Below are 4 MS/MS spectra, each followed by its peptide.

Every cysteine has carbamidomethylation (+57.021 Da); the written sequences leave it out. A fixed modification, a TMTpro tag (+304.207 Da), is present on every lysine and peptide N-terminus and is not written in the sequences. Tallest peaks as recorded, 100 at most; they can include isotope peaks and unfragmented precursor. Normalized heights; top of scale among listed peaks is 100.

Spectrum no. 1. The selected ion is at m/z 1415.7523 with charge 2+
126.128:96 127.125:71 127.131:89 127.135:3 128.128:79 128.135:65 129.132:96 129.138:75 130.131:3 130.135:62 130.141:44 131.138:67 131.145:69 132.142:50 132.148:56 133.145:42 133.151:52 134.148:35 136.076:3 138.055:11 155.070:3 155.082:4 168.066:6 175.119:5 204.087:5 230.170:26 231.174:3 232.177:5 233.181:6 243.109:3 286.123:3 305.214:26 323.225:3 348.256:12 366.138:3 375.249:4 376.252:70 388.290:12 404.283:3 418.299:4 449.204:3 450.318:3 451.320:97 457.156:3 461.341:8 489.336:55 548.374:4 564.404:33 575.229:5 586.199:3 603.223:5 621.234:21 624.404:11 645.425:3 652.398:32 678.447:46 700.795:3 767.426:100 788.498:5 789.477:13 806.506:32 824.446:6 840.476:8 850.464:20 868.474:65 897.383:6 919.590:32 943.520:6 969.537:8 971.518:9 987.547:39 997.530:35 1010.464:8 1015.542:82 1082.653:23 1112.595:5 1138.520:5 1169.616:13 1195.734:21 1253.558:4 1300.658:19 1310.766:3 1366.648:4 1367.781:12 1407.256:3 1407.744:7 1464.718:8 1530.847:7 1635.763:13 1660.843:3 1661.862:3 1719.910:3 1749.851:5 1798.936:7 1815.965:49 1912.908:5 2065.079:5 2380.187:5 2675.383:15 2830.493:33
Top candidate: ALYDTFPGMYGDLYLQNIK (confident, 99%)
Backbone bonds with an ion: 18 of 18
Source protein: Glypican-1 (GPC1, A0A9F2R7D4)
Neutral mass: 2829.490 Da
Residues whose order the peaks leave open: none
Annotation:
m/z 126.128: tag reporter
m/z 127.125: tag reporter
m/z 127.131: tag reporter
m/z 127.135: tag reporter
m/z 128.128: tag reporter
m/z 128.135: tag reporter
m/z 129.132: tag reporter
m/z 129.138: tag reporter
m/z 130.131: tag reporter
m/z 130.135: tag reporter
m/z 130.141: tag reporter
m/z 131.138: tag reporter
m/z 131.145: tag reporter
m/z 132.142: tag reporter
m/z 132.148: tag reporter
m/z 133.145: tag reporter
m/z 133.151: tag reporter
m/z 134.148: tag reporter
m/z 136.076: Y immonium
m/z 155.082: int(PG)
m/z 243.109: int(QN)
m/z 286.123: int(PGM)
m/z 305.214: whole tag
m/z 348.256: a1
m/z 376.252: b1
m/z 449.204: int(YGDL)
m/z 451.320: y1
m/z 461.341: a2
m/z 489.336: b2
m/z 564.404: y2
m/z 621.234: int(PGMYGD)
m/z 624.404: a3
m/z 652.398: b3
m/z 678.447: y3
m/z 767.426: b4
m/z 788.498: y4-H2O
m/z 789.477: y4-NH3
m/z 806.506: y4
m/z 840.476: a5
m/z 850.464: b5-H2O
m/z 868.474: b5
m/z 919.590: y5
m/z 987.547: a6
m/z 997.530: b6-H2O
m/z 1015.542: b6
m/z 1082.653: y6
m/z 1112.595: b7
m/z 1169.616: b8
m/z 1195.734: y7
m/z 1300.658: b9
m/z 1310.766: y8
m/z 1367.781: y9
m/z 1530.847: y10
m/z 1635.763: b12
m/z 1798.936: y13-NH3
m/z 1815.965: y13
m/z 2380.187: b18
m/z 2830.493: precursor

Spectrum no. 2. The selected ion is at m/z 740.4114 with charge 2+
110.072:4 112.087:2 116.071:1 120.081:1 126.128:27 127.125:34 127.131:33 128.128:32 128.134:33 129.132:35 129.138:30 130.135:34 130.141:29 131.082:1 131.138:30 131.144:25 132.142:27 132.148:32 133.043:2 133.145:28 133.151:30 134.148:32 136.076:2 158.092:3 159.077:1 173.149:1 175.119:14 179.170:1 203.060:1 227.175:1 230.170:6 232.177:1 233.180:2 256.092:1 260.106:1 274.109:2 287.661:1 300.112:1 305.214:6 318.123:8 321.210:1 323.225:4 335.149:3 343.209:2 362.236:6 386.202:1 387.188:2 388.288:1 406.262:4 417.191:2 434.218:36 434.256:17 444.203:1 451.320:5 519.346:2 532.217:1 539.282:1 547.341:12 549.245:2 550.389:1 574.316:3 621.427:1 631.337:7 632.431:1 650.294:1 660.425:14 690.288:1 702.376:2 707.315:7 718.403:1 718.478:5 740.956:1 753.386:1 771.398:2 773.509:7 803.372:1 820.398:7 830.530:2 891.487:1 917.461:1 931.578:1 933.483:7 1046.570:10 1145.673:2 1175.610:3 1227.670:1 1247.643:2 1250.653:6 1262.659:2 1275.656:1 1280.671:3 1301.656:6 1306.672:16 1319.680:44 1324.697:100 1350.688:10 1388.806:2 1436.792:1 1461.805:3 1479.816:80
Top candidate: EIILGTDVCR (confident, 99%)
Backbone bonds with an ion: 9 of 9
Source protein: Xin actin-binding repeat-containing protein 2 (XIRP2, A0A9F2R0K0)
Neutral mass: 1478.808 Da
Residues whose order the peaks leave open: none
Annotation:
m/z 112.087: R-NH3 immonium
m/z 126.128: tag reporter
m/z 127.125: tag reporter
m/z 127.131: tag reporter
m/z 128.128: tag reporter
m/z 128.134: tag reporter
m/z 129.132: tag reporter
m/z 129.138: tag reporter
m/z 130.135: tag reporter
m/z 130.141: tag reporter
m/z 131.138: tag reporter
m/z 131.144: tag reporter
m/z 132.142: tag reporter
m/z 132.148: tag reporter
m/z 133.043: C(cam) immonium
m/z 133.145: tag reporter
m/z 133.151: tag reporter
m/z 134.148: tag reporter
m/z 158.092: y1-NH3
m/z 175.119: y1
m/z 305.214: whole tag
m/z 318.123: y2-NH3
m/z 335.149: y2
m/z 387.188: int(LGTD)
m/z 406.262: a1
m/z 417.191: y3-NH3
m/z 434.218: y3
m/z 434.256: b1
m/z 519.346: a2
m/z 532.217: y4-NH3
m/z 547.341: b2
m/z 549.245: y4
m/z 632.431: a3
m/z 650.294: y5
m/z 660.425: b3
m/z 690.288: y6-NH3
m/z 707.315: y6
m/z 773.509: b4
m/z 803.372: y7-NH3
m/z 820.398: y7
m/z 830.530: b5
m/z 931.578: b6
m/z 933.483: y8
m/z 1145.673: b8
m/z 1479.816: precursor

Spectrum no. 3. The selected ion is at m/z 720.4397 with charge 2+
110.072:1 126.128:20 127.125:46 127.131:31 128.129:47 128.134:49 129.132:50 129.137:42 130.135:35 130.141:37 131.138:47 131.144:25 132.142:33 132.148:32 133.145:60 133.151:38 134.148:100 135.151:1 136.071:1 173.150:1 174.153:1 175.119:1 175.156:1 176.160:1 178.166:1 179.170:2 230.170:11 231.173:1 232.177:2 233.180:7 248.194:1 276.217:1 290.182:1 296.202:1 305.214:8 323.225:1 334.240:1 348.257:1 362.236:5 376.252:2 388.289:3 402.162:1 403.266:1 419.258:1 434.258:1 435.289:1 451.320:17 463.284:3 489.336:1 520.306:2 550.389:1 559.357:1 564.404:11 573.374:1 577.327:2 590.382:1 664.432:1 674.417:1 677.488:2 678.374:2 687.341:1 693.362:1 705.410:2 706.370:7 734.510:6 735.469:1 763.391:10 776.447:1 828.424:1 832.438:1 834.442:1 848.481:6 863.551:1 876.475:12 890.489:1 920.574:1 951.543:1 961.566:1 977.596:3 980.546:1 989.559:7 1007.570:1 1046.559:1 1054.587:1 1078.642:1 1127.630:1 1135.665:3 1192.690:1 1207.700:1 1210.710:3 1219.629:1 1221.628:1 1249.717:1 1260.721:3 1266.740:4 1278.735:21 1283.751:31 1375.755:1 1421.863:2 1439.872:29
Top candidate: GTGGEGILK (confident, 99%)
Backbone bonds with an ion: 8 of 8
Source protein: Plasminogen (PLG, A0A9F5J4Y1)
Neutral mass: 1438.865 Da
Residues whose order the peaks leave open: none
Annotation:
m/z 126.128: tag reporter
m/z 127.125: tag reporter
m/z 127.131: tag reporter
m/z 128.129: tag reporter
m/z 128.134: tag reporter
m/z 129.132: tag reporter
m/z 129.137: tag reporter
m/z 130.135: tag reporter
m/z 130.141: tag reporter
m/z 131.138: tag reporter
m/z 131.144: tag reporter
m/z 132.142: tag reporter
m/z 132.148: tag reporter
m/z 133.145: tag reporter
m/z 133.151: tag reporter
m/z 134.148: tag reporter
m/z 135.151: tag reporter
m/z 305.214: whole tag
m/z 334.240: a1
m/z 362.236: b1
m/z 435.289: a2
m/z 451.320: y1
m/z 463.284: b2
m/z 520.306: b3
m/z 564.404: y2
m/z 577.327: b4
m/z 677.488: y3
m/z 678.374: a5
m/z 706.370: b5
m/z 734.510: y4
m/z 763.391: b6
m/z 848.481: a7
m/z 863.551: y5
m/z 876.475: b7
m/z 920.574: y6
m/z 961.566: a8
m/z 977.596: y7
m/z 989.559: b8
m/z 1078.642: y8
m/z 1439.872: precursor

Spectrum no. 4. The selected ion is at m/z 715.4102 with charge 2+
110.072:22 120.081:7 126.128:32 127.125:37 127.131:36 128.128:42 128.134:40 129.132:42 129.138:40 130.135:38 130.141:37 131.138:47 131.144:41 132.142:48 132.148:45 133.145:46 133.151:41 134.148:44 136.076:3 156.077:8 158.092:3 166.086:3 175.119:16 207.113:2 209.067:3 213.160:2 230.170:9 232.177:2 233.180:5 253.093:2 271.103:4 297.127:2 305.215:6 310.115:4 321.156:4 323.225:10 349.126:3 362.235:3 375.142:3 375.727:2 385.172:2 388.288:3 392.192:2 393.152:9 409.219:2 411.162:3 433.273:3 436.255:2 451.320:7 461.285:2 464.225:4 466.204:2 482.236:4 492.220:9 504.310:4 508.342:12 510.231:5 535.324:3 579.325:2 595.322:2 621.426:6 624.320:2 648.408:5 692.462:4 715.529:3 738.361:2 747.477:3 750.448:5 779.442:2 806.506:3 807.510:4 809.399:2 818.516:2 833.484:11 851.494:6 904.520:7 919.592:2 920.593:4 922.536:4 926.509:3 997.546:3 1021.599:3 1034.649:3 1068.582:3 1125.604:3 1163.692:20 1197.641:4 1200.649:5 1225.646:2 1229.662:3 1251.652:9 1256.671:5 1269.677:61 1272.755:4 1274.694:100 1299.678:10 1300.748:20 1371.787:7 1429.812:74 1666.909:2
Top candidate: GAAFVTAVAYR (confident, 99%)
Backbone bonds with an ion: 9 of 10
Source protein: hexokinase (HK1, A0A9F2KVR1)
Neutral mass: 1428.806 Da
Residues whose order the peaks leave open: A9-Y10
Annotation:
m/z 120.081: F immonium
m/z 126.128: tag reporter
m/z 127.125: tag reporter
m/z 127.131: tag reporter
m/z 128.128: tag reporter
m/z 128.134: tag reporter
m/z 129.132: tag reporter
m/z 129.138: tag reporter
m/z 130.135: tag reporter
m/z 130.141: tag reporter
m/z 131.138: tag reporter
m/z 131.144: tag reporter
m/z 132.142: tag reporter
m/z 132.148: tag reporter
m/z 133.145: tag reporter
m/z 133.151: tag reporter
m/z 134.148: tag reporter
m/z 136.076: Y immonium
m/z 158.092: y1-NH3
m/z 175.119: y1
m/z 305.215: whole tag
m/z 321.156: y2-NH3
m/z 362.235: b1
m/z 392.192: y3-NH3
m/z 409.219: y3
m/z 433.273: b2
m/z 504.310: b3
m/z 579.325: y5
m/z 750.448: b5
m/z 779.442: y7
m/z 833.484: b6-H2O
m/z 851.494: b6
m/z 904.520: b7-H2O
m/z 922.536: b7
m/z 926.509: y8
m/z 997.546: y9
m/z 1021.599: b8
m/z 1068.582: y10
m/z 1429.812: precursor

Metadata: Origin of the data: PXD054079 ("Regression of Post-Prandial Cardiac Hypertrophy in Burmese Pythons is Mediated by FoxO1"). Taxon: Python bivittatus. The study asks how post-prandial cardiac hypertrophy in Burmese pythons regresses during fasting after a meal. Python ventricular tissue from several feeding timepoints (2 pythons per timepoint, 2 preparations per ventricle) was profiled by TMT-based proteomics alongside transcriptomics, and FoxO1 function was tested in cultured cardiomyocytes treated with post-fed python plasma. Peptides were produced with trypsin as the protease. The instrument used was Q Exactive HF-X. Peaks come from MaxQuant's processed lists, in which most multiply charged fragments are given as 1+.